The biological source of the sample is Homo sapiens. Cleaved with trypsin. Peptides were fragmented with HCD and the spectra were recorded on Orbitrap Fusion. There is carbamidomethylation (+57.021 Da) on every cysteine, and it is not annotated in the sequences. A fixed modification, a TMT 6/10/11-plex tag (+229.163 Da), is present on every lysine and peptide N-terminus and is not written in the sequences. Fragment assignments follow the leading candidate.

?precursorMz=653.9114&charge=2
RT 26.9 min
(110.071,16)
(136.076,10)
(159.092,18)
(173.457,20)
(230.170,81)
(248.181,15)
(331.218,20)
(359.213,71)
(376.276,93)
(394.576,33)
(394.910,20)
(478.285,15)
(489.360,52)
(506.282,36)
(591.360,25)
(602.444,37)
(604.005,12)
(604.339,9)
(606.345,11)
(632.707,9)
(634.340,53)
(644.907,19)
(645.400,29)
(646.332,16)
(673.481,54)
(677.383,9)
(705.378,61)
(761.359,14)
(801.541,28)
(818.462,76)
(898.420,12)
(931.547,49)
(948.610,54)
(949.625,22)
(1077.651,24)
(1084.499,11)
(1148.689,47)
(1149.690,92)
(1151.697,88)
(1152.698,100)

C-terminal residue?
That is lysine (K).

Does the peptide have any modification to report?
None.

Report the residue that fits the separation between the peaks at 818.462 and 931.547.
The spacing of 113.085 matches leucine or isoleucine (L/I), whose residue mass is 113.084.

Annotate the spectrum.
230.17 -> intact tag, 331.22 -> a(1), 359.21 -> b(1), 376.28 -> y(1), 478.29 -> a(2), 489.36 -> y(2), 506.28 -> b(2), 602.44 -> y(3), 606.35 -> a(3), 634.34 -> b(3), 644.91 -> prec-H2O^2, 645.40 -> prec-NH3^2, 673.48 -> y(4), 677.38 -> a(4), 705.38 -> b(4), 801.54 -> y(5), 818.46 -> b(5), 931.55 -> b(6), 948.61 -> y(6)

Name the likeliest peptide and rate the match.
EFQALIK, 98%

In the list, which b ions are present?
b1, b2, b3, b4, b5 and b6.

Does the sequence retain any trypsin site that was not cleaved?
No.

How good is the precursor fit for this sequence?
The mass error is +1.6 ppm, as the calculated m/z is 653.9104.